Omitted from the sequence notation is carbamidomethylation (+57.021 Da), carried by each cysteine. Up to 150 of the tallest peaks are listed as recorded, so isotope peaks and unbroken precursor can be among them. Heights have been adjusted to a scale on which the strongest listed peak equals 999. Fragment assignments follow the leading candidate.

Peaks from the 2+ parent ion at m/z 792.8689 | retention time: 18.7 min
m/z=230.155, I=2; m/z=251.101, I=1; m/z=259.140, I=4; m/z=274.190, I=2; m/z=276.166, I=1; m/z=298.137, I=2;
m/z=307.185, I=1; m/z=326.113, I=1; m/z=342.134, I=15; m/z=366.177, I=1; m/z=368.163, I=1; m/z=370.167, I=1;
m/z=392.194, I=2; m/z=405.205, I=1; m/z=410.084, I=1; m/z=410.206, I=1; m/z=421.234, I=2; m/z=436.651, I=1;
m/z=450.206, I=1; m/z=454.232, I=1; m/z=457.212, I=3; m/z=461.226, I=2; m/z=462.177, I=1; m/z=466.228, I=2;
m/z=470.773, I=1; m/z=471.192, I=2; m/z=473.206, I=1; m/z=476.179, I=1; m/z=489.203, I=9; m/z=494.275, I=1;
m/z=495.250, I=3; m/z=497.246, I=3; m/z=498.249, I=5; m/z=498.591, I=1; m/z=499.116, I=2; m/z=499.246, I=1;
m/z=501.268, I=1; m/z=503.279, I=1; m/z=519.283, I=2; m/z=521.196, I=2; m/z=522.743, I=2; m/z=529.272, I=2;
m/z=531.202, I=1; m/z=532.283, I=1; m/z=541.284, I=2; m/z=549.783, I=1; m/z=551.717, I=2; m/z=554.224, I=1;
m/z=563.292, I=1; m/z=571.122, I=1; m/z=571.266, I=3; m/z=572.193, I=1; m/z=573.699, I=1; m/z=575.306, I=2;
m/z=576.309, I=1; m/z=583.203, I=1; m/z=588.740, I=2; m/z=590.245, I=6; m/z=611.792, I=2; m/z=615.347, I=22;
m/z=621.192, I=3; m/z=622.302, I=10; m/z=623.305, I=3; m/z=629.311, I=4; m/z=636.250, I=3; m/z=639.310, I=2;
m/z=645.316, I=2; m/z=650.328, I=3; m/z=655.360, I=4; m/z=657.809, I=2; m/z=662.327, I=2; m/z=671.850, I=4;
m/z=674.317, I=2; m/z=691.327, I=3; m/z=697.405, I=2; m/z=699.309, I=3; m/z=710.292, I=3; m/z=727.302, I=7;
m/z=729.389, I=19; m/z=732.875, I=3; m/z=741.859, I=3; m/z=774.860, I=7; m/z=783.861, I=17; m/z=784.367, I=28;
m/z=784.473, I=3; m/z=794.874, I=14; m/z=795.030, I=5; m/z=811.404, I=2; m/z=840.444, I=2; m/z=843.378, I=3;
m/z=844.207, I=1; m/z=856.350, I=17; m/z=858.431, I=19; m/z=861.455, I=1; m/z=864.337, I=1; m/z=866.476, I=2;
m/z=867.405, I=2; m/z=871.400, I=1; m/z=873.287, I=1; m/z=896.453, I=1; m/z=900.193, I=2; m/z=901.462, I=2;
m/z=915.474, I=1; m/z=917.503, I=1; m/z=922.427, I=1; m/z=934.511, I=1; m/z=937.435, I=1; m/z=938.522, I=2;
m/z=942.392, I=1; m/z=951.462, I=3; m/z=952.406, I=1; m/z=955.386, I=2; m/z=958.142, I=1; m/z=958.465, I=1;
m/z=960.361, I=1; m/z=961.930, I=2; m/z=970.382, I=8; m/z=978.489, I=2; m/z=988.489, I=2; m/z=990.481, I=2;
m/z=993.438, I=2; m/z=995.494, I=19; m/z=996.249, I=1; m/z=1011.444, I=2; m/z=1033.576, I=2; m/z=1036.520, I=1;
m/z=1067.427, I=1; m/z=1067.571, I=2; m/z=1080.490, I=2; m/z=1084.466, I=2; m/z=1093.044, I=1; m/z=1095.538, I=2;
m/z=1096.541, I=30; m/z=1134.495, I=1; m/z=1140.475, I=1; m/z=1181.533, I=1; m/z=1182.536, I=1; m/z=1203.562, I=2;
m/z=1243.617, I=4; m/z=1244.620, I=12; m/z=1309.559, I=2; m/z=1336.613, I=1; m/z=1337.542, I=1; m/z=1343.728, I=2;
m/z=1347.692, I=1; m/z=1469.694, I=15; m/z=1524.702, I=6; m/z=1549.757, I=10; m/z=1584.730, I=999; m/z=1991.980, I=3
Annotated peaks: 259.14 y2-NH3+ | 276.17 y2+ | 342.13 b3+ | 405.21 y3+ | 471.19 b4-H2O+ | 489.20 b4+ | 498.25 y8++ | 501.27 y4-NH3+ | 590.25 b5+ | 615.35 y5+ | 622.30 y10++ | 699.31 a6+ | 727.30 b6+ | 729.39 y6+ | 783.86 prec-H2O++ | 784.37 prec-NH3++ | 856.35 b7+ | 858.43 y7+ | 942.39 a8+ | 970.38 b8+ | 995.49 y8+ | 1096.54 y9+ | 1243.62 y10+ | 1309.56 b11+ | 1469.69 y12+ | 1584.73 prec+
Best candidate: [+27.9949]-SPEFTHENPLETR, 0.85; or S[+27.9949]PEFTHENPLETR, 0.05
Localization is not certain.
Precursor mass error: +1.0 ppm
Matched intensity: 83%
Bonds covered: 9 of 12
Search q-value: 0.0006
Protein match: Sodium/potassium-transporting ATPase subunit alpha-2 (Atp1a2, Q6PIE5)
Residues: 226-238
Taxon: Mus musculus
Stretches of unproven order: P2-E3, P9-L10, T12-R13

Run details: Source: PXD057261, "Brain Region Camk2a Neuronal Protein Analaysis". Sample origin: Mus musculus. Conditions of this sample: extract: BONCAT-labelled protein enrichment (DBCO beads). Proteolysis: trypsin. Recorded on timsTOF Pro.